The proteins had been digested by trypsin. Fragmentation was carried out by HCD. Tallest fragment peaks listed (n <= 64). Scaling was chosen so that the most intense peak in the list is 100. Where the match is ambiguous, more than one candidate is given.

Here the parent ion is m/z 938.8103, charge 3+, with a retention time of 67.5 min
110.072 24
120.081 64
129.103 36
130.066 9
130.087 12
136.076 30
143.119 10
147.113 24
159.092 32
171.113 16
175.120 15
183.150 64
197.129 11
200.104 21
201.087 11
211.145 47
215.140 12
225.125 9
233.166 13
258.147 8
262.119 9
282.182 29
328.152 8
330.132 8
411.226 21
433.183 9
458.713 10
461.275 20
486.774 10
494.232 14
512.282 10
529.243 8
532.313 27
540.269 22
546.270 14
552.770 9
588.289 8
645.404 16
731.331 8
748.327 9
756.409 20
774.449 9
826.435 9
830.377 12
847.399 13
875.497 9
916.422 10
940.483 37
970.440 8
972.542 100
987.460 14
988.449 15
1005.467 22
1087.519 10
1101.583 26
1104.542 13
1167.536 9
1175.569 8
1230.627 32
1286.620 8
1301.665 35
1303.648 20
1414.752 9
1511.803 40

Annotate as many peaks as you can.
y1: 147.113
y4: 461.275
y5: 532.313
y8: 875.497
y9: 972.542
y9^2+: 486.774
y10: 1101.583
y11: 1230.627
y12: 1301.665
y13: 1414.752
y14: 1511.803
y14^2+: 756.409
b2: 262.119
b4: 433.183
b5: 546.270
b7: 748.327
b8: 847.399
b10: 1005.467
b11: 1104.542
b12: 1175.569
b13: 1303.648
y1-18: 129.103
y1-17: 130.087
y5-17^2+: 258.147
b5-17: 529.243
b8-17: 830.377
b9-18: 916.422
b10-18: 987.460
b10-17: 988.449
b11-17: 1087.519
b13-17: 1286.620
internal-AV-28: 143.119
internal-AV: 171.113
internal-PL-28: 183.150
internal-AQ: 200.104
internal-AE: 201.087
internal-PL: 211.145
internal-PLA: 282.182
internal-EPT: 328.152
internal-AEE: 330.132
internal-PLAE: 411.226
internal-PLAEE: 540.269
imm F: 120.081

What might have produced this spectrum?
FNGNISDVSAVAQPLAEEPTEIASNIK
Conf.: 99%

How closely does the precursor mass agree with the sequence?
The theoretical value, m/z 938.8100, yields a relative error of +0.3 ppm.

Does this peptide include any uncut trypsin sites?
It has none.

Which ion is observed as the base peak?
For m/z 972.542, the assignment is y9: the last 9 residues (PTEIASNIK), charge 1+.